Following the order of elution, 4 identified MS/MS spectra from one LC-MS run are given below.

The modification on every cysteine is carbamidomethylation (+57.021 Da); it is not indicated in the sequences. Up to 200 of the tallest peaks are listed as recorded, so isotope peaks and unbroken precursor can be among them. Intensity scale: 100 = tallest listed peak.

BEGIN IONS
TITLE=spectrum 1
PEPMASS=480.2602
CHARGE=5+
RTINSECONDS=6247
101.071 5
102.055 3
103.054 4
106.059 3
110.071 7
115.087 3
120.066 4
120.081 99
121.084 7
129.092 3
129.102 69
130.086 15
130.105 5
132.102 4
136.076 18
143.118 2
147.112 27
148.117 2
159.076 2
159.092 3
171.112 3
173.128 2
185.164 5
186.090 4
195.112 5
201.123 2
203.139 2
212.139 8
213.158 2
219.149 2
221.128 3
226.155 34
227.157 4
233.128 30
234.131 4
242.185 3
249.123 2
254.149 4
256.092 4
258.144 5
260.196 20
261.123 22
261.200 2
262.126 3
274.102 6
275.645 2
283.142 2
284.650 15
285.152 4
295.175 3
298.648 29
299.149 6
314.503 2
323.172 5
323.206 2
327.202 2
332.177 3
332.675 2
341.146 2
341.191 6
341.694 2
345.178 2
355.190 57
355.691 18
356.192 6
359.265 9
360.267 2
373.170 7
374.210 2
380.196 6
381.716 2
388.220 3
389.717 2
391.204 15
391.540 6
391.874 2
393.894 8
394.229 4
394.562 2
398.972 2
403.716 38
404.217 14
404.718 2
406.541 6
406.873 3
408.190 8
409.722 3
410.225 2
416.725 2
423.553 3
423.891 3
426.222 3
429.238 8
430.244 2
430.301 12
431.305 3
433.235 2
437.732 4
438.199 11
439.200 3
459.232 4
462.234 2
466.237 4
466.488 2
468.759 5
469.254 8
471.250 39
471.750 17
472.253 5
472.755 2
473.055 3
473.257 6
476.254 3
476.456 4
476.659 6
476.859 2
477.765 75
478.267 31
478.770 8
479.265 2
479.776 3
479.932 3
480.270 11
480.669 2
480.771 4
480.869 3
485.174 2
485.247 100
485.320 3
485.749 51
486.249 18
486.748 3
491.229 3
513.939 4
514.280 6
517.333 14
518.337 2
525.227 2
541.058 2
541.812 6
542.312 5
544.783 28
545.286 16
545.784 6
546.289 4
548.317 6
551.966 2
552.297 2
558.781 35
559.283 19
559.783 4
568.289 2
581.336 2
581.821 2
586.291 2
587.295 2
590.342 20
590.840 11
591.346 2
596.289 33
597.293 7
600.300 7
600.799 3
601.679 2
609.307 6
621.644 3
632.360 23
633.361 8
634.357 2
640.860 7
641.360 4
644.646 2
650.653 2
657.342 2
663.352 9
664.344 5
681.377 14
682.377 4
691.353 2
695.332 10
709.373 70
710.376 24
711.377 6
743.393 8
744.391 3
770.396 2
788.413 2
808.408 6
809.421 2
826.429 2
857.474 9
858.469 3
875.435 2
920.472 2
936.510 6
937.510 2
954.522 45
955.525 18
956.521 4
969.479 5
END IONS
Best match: RSQSHLPYFTPKPPQDSAVIK as its M+1 isotope
Confidence in the match: confident
Alternatives: none
Modified residues: none | Chemical formula: C109H170N30O31 | Calculated mass: 2395.2648 Da | Protein: Pleckstrin homology domain-containing family A member 1 (PLEKHA1, Q9HB21) | Residues whose order the peaks leave open: R1-S4, P14-Q15
Fragment ions: 147.112 y1; 260.196 y2; 359.265 y3; 430.301 y4; 517.333 y5; 632.360 y6; 857.474 y8; 429.238 y8^2; 954.522 y9; 477.765 y9^2; 541.812 y10^2; 590.342 y11^2; 393.894 y11^3; 640.860 y12^2; 459.232 b4; 596.289 b5; 298.648 b5^2; 709.373 b6; 355.190 b6^2; 403.716 b7^2; 969.479 b8; 485.247 b8^2; 558.781 b9^2; 609.307 b10^2; 406.541 b10^3; 513.939 b13^3; 129.102 y1-H2O; 130.086 y1-NH3; 242.185 y2-H2O; 743.393 y7-NH3; 936.510 y9-H2O; 468.759 y9-H2O^2; 469.254 y9-NH3^2; 581.336 y11-H2O^2; 581.821 y11-NH3^2; 788.413 b7-H2O; 600.300 b10-H2O^2; 681.377 a6; 476.456 precursor-H2O^5; 143.118 AV-CO internal; 159.076 SA internal; 171.112 AV internal; 185.164 VI-CO internal; 195.112 PP internal; 213.158 VI internal; 221.128 FT-CO internal; 226.155 PK internal; 233.128 PY-CO internal; 249.123 FT internal; 256.092 DSA-H2O internal; 258.144 SAV internal; 261.123 PY internal; 274.102 DSA internal; 323.172 PPQ internal; 323.206 PKP internal; 327.202 TPK internal; 341.146 PQD internal; 373.170 DSAV internal; 408.190 PYF internal; 438.199 PPQD internal; 466.237 QSHL internal; 525.227 PPQDS internal; 548.317 PKPPQ internal; 101.071 immonium Q; 110.071 immonium H; 120.081 immonium F; 136.076 immonium Y; 121.084 immonium F M+1; 130.105 y1-H2O M+1; 148.117 y1 M+1; 227.157 PK internal M+1; 234.131 PY-CO internal M+1; 261.200 y2 M+1; 262.126 PY internal M+1; 299.149 b5^2 M+1; 355.691 b6^2 M+1; 356.192 b6^2 M+2; 360.267 y3 M+1; 394.229 y11^3 M+1; 394.562 y11^3 M+2; 404.217 b7^2 M+1; 404.718 b7^2 M+2; 406.873 b10^3 M+1; 431.305 y4 M+1; 439.200 PPQD internal M+1; 476.659 precursor-H2O^5 M+1; 476.859 precursor-H2O^5 M+2; 478.267 y9^2 M+1; 478.770 y9^2 M+2; 485.749 b8^2 M+1; 486.249 b8^2 M+2; 486.748 b8^2 M+3; 518.337 y5 M+1; 542.312 y10^2 M+1; 559.283 b9^2 M+1; 559.783 b9^2 M+2; 590.840 y11^2 M+1; 591.346 y11^2 M+2; 597.293 b5 M+1; 600.799 b10-H2O^2 M+1; 633.361 y6 M+1; 641.360 y12^2 M+1; 682.377 a6 M+1; 710.376 b6 M+1; 711.377 b6 M+2; 744.391 y7-NH3 M+1; 937.510 y9-H2O M+1; 955.525 y9 M+1; 956.521 y9 M+2

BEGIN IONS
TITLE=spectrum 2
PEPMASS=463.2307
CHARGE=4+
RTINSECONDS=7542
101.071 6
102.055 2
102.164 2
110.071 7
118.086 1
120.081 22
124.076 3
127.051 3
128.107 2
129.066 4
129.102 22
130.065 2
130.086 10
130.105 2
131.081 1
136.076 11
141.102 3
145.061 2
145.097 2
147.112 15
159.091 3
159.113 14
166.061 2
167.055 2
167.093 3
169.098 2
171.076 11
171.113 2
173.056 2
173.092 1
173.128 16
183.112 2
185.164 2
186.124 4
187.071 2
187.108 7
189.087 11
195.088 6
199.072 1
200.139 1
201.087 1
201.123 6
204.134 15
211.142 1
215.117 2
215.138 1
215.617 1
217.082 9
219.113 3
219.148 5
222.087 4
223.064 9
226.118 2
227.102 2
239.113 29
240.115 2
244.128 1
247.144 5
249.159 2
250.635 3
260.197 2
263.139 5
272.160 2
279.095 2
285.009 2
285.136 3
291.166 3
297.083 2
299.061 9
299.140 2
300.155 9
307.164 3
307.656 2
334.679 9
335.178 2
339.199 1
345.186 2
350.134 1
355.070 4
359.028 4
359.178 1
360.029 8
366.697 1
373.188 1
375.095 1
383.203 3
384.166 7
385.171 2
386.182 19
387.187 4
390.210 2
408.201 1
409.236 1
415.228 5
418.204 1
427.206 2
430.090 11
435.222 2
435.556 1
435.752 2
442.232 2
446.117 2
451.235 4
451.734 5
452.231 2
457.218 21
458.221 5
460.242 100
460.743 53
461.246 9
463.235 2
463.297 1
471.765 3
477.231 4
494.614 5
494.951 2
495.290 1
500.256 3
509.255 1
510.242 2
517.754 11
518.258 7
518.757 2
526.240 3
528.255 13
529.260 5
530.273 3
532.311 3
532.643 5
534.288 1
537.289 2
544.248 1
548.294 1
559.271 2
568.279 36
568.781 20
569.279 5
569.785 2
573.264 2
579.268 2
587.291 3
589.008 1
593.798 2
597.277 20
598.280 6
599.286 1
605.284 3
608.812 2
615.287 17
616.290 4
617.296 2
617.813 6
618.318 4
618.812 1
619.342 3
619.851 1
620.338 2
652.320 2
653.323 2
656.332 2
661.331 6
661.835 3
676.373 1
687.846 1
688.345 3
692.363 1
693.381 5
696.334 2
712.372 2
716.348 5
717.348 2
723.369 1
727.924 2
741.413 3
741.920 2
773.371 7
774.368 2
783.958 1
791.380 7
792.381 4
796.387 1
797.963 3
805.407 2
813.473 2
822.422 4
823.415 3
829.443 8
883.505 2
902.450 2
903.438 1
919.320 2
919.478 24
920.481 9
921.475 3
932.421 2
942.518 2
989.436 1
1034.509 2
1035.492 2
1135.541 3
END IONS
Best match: THFAASVTDPERFWGK as its M+1 isotope
Confidence in the match: confident
Alternatives: none
Modified residues: none | Chemical formula: C85H121N23O24 | Calculated mass: 1847.8955 Da | Protein: Acyl-CoA synthetase short-chain family member 3, mitochondrial (ACSS3, Q9H6R3) | Residues whose order the peaks leave open: T1-H2, R12-F13
Fragment ions: 147.112 y1; 204.134 y2; 390.210 y3; 693.381 y5; 822.422 y6; 919.478 y7; 460.242 y7^2; 307.164 y7^3; 1034.509 y8; 517.754 y8^2; 1135.541 y9; 568.279 y9^2; 617.813 y10^2; 661.331 y11^2; 239.113 b2; 386.182 b3; 457.218 b4; 528.255 b5; 615.287 b6; 408.201 b8^2; 129.102 y1-H2O; 130.086 y1-NH3; 186.124 y2-H2O; 187.108 y2-NH3; 373.188 y3-NH3; 902.450 y7-NH3; 451.235 y7-H2O^2; 559.271 y9-H2O^2; 608.812 y10-H2O^2; 652.320 y11-H2O^2; 687.846 y12-H2O^2; 510.242 b5-H2O; 597.277 b6-H2O; 299.140 b6-H2O^2; 587.291 a6; 173.128 VT-CO internal; 183.112 VT-H2O internal; 189.087 TD-CO internal; 199.072 TD-H2O internal; 201.123 VT internal; 217.082 TD internal; 219.113 FA internal; 227.102 PE internal; 285.136 HF internal; 383.203 PER internal; 427.206 HFAA internal; 530.273 PERF internal; 716.348 PERFW internal; 773.371 PERFWG internal; 102.055 immonium E; 110.071 immonium H; 120.081 immonium F; 159.091 immonium W; 130.105 y1-H2O M+1; 240.115 b2 M+1; 387.187 b3 M+1; 451.734 y7-H2O^2 M+1; 458.221 b4 M+1; 460.743 y7^2 M+1; 461.246 y7^2 M+2; 518.258 y8^2 M+1; 518.757 y8^2 M+2; 529.260 b5 M+1; 568.781 y9^2 M+1; 569.279 y9^2 M+2; 569.785 y9^2 M+3; 598.280 b6-H2O M+1; 599.286 b6-H2O M+2; 616.290 b6 M+1; 617.296 b6 M+2; 618.318 y10^2 M+1; 661.835 y11^2 M+1; 688.345 y12-H2O^2 M+1; 717.348 PERFW internal M+1; 774.368 PERFWG internal M+1; 920.481 y7 M+1

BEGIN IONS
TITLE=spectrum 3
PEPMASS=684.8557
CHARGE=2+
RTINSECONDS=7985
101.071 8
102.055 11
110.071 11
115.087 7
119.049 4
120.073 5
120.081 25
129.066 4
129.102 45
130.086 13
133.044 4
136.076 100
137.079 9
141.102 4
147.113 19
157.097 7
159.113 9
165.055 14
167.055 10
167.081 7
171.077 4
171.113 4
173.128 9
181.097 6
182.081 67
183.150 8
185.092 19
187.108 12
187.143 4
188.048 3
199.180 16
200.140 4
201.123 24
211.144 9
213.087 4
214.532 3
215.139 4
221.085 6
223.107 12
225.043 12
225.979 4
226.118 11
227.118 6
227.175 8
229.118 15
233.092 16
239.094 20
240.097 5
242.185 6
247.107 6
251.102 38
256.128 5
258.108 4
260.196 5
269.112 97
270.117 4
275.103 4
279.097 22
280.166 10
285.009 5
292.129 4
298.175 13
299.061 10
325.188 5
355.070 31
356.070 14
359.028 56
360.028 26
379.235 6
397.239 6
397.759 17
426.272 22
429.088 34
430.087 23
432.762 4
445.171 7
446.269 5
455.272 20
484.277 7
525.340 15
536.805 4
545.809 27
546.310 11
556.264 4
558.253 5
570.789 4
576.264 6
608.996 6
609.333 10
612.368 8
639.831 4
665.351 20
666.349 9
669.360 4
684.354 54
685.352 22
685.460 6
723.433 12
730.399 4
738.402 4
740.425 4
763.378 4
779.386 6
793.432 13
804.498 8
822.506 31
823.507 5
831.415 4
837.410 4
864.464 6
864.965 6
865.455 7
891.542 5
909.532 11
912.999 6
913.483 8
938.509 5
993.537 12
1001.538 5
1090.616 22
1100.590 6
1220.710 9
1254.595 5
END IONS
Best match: YDPSLKPLSVSY
Confidence in the match: confident
Alternatives: none
Modified residues: none | Chemical formula: C64H97N13O20 | Calculated mass: 1367.6973 Da | Mass error: -0.3 ppm | Protein: Carbonic anhydrase 2 (CA2, P00918) | Residues whose order the peaks leave open: Y1-D2, P3-L5, P7-S9
Fragment ions: 182.081 y1; 269.112 y2; 665.351 y6; 793.432 y7; 1090.616 y10; 545.809 y10^2; 279.097 b2; 576.264 b5; 1001.538 b9; 1100.590 b10; 536.805 y10-H2O^2; 445.171 b4-H2O; 558.253 b5-H2O; 251.102 a2; 280.166 PSL-H2O internal; 298.175 PSL internal; 426.272 PSLK internal; 484.277 PLSVS internal; 136.076 immonium Y; 137.079 immonium Y M+1; 270.117 y2 M+1; 546.310 y10^2 M+1; 666.349 y6 M+1

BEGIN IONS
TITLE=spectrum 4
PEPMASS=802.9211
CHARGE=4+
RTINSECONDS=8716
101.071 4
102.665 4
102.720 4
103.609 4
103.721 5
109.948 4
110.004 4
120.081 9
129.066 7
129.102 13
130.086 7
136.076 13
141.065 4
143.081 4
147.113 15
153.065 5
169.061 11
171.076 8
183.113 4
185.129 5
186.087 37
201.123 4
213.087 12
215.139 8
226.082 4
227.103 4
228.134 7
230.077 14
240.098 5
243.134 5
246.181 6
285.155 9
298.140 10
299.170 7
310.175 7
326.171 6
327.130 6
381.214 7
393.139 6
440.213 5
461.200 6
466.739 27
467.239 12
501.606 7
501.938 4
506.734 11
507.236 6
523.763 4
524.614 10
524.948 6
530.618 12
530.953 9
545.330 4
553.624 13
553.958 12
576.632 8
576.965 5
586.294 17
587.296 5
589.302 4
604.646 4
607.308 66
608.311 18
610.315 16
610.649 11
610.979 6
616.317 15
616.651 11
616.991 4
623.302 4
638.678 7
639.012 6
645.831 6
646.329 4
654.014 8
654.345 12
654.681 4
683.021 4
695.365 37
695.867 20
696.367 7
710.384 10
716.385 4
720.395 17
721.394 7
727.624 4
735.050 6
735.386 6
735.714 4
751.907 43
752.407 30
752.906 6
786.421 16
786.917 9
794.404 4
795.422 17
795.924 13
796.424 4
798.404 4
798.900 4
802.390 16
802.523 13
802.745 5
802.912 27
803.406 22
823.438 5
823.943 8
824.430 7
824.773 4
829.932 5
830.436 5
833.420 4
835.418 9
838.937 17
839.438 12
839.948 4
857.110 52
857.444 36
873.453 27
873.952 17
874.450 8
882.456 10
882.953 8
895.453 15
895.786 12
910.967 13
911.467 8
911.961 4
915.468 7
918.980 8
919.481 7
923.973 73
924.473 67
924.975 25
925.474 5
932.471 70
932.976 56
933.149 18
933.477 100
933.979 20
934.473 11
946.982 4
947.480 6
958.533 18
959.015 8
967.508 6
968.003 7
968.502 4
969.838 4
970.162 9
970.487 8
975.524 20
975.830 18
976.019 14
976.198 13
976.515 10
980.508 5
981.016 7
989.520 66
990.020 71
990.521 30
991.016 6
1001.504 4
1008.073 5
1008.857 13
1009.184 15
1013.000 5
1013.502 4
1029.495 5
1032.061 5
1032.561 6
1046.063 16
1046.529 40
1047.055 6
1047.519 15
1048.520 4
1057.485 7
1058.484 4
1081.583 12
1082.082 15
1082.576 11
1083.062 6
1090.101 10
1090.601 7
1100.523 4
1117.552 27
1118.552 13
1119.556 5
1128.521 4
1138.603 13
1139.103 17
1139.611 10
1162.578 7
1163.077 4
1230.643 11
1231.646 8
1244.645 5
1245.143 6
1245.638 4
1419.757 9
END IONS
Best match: GARVSDFGGRSLSVLSSSTIIANPDIPEAYK as its M+1 isotope
Confidence in the match: confident
Alternatives: none
Modified residues: none | Chemical formula: C140H227N39O47 | Calculated mass: 3206.6572 Da | Protein: Replication protein A 70 kDa DNA-binding subunit (RPA1, P27694) | Residues whose order the peaks leave open: G1-A2, R3-D6, F7-S13, T19-I20, P27-E28
Fragment ions: 147.113 y1; 310.175 y2; 381.214 y3; 607.308 y5; 720.395 y6; 835.418 y7; 932.471 y8; 466.739 y8^2; 523.763 y9^2; 1117.552 y10; 1230.643 y11; 129.066 b2; 586.294 b6; 645.831 b13^2; 695.365 b14^2; 751.907 b15^2; 501.606 b15^3; 795.422 b16^2; 530.618 b16^3; 838.937 b17^2; 882.456 b18^2; 989.520 b20^2; 1046.063 b21^2; 1081.583 b22^2; 1138.603 b23^2; 1244.645 b25^2; 129.102 y1-H2O; 130.086 y1-NH3; 589.302 y5-H2O; 1029.495 y9-NH3; 1100.523 y10-NH3; 786.421 b16-H2O^2; 829.932 b17-H2O^2; 873.453 b18-H2O^2; 923.973 b19-H2O^2; 980.508 b20-H2O^2; 981.016 b20-NH3^2; 101.071 a2; 183.113 SL-H2O internal; 185.129 IA internal; 186.087 AN internal; 201.123 SL internal; 213.087 PD internal; 215.139 TI internal; 227.103 PE internal; 298.140 PEA internal; 299.170 IAN internal; 326.171 PDI internal; 327.130 NPD internal; 440.213 NPDI internal; 461.200 PEAY internal; 623.302 PDIPEA internal; 120.081 immonium F; 136.076 immonium Y; 467.239 y8^2 M+1; 501.938 b15^3 M+1; 530.953 b16^3 M+1; 587.296 b6 M+1; 608.311 y5 M+1; 646.329 b13^2 M+1; 695.867 b14^2 M+1; 696.367 b14^2 M+2; 721.394 y6 M+1; 752.407 b15^2 M+1; 752.906 b15^2 M+2; 786.917 b16-H2O^2 M+1; 795.924 b16^2 M+1; 796.424 b16^2 M+2; 830.436 b17-H2O^2 M+1; 839.438 b17^2 M+1; 873.952 b18-H2O^2 M+1; 874.450 b18-H2O^2 M+2; 882.953 b18^2 M+1; 924.473 b19-H2O^2 M+1; 924.975 b19-H2O^2 M+2; 925.474 b19-H2O^2 M+3; 933.477 y8 M+1; 934.473 y8 M+2; 990.020 b20^2 M+1; 990.521 b20^2 M+2; 991.016 b20^2 M+3; 1082.082 b22^2 M+1; 1082.576 b22^2 M+2; 1118.552 y10 M+1; 1119.556 y10 M+2; 1139.103 b23^2 M+1; 1139.611 b23^2 M+2; 1231.646 y11 M+1; 1245.143 b25^2 M+1; 1245.638 b25^2 M+2

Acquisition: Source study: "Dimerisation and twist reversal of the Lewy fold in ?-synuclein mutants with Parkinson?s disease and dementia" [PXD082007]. Sample source (organism): Homo sapiens. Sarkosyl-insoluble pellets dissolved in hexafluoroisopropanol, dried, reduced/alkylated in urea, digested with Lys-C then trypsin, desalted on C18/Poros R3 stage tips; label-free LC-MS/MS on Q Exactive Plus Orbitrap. Experimental condition: material: brain; extract: sarkosyl-insoluble fraction; method: label-free LC-MS/MS, Q Exactive Plus. The enzyme used for digestion was trypsin. Peptide fragmentation: HCD.